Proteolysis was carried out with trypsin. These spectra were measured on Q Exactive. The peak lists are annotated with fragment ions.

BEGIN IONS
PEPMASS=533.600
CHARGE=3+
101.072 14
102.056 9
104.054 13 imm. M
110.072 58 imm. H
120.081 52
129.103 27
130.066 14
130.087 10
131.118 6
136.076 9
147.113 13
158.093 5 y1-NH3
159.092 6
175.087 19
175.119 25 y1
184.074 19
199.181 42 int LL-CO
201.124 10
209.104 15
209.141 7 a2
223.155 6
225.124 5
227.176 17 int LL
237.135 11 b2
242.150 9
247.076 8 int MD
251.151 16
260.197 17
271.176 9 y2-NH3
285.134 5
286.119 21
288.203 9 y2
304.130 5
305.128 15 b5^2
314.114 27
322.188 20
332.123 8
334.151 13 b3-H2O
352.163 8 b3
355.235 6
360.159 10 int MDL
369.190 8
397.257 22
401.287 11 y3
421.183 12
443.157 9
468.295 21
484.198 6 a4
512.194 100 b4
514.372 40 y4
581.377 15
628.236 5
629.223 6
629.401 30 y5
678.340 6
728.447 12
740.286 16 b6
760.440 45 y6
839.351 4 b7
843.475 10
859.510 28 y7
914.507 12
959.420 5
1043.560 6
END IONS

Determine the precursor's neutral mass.
1597.778 Da, where the mass equals 3 times (m/z − 1.00728).

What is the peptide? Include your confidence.
HVDC[Carbamidomethyl]PMVMDLLLR (confidence 0.99)

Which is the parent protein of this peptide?
Extragenic suppressor of kinetochore protein 1 (NCU15835, V5IMC7), residues 196 to 208.

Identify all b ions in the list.
b2, b3, b4, b5, b6 and b7.

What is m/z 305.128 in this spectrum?
The peak at m/z 305.128 is b5^2: the first 5 residues (HVDCP), charge 2+.